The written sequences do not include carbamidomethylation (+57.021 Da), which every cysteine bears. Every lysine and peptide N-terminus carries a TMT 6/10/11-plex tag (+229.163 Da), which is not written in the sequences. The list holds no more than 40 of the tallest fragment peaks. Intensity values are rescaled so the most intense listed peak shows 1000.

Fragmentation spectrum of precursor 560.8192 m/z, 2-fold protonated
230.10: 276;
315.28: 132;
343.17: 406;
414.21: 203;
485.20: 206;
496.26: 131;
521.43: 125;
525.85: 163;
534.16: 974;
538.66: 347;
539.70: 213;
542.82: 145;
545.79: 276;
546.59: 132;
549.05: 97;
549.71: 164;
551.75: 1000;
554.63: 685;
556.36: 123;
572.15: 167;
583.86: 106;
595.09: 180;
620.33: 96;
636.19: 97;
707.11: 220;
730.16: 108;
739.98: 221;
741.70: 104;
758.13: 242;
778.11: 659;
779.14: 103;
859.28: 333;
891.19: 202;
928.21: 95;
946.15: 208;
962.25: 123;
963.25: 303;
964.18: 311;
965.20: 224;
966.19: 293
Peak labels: 549.05 (y4); 636.19 (y5); 707.11 (y6); 778.11 (y7); 343.17 (b1); 414.21 (b2); 485.20 (b3); 572.15 (b4); 758.13 (b5); 859.28 (b6); 946.15 (b7); 928.21 (b7-H2O); 551.75 (precursor-H2O++); 779.14 (y7 isotope)
Call: LAASWTSR
Estimated confidence: high, 99%
PTMs: only the fixed ones | Molecular formula: C47[13C]4H82N13[15N]O14 | Theoretical neutral mass: 1119.6239 Da | Mass error: -0.1 ppm | Intensity explained: 40% | Cleavages seen: 7 of 7 | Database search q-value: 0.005 | Order taken from the database: none

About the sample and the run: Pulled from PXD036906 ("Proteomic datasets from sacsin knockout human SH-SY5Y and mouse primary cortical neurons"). The sample originates from Mus musculus. Proteins were subjected to digestion with trypsin. Precursors were fragmented using CID. Fragment tolerance: 0.5 m/z.